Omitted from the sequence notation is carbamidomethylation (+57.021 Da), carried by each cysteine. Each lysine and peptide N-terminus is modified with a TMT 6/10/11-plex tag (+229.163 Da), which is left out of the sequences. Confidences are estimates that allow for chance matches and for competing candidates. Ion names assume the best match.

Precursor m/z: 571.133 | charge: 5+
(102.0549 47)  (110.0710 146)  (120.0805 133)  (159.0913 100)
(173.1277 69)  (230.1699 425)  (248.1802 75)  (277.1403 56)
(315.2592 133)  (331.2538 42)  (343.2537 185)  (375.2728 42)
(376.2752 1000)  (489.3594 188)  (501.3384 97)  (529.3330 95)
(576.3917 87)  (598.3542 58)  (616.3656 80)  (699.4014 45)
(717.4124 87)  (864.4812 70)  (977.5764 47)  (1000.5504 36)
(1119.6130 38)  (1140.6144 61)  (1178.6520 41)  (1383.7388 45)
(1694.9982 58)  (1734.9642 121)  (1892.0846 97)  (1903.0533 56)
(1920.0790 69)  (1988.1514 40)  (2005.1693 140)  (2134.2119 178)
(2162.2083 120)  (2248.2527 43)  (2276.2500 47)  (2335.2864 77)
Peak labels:
376.28 y1
489.36 y2
576.39 y3
1695.00 y13
1988.15 y15
343.25 b1
529.33 b2
616.37 b3
717.41 b4
864.48 b5
1383.74 b9
1920.08 b14
2162.21 b16
2276.25 b17
598.35 b3-18
699.40 b4-18
1140.61 b7-17
1734.96 b12-17
1903.05 b14-17
315.26 a1
501.34 a2
1892.08 a14
2134.21 a16
2248.25 a17
102.05 immonium E
110.07 immonium H
120.08 immonium F
159.09 immonium W
230.17 whole tag
Matches: {"LWSTFHRPELVRPALENSLK": "very strong, 99%"}
Elemental formula: C126[13C]8H213N33[15N]2O33
Calculated mass: 2850.6274 Da
Backbone bonds with an ion: 12 of 19
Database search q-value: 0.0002
Protein: Aldo-keto reductase family 1 member C3 (AKR1C3, P42330)
Position in protein: 85-104
Species: Homo sapiens
Precursor neutral mass: 2850.629 Da

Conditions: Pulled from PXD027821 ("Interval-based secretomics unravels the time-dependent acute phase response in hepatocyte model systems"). The sample is from Homo sapiens. Conditions of this sample: material: secretome (cell culture supernatant). The digest was prepared with trypsin. Acquisition was done on Q Exactive.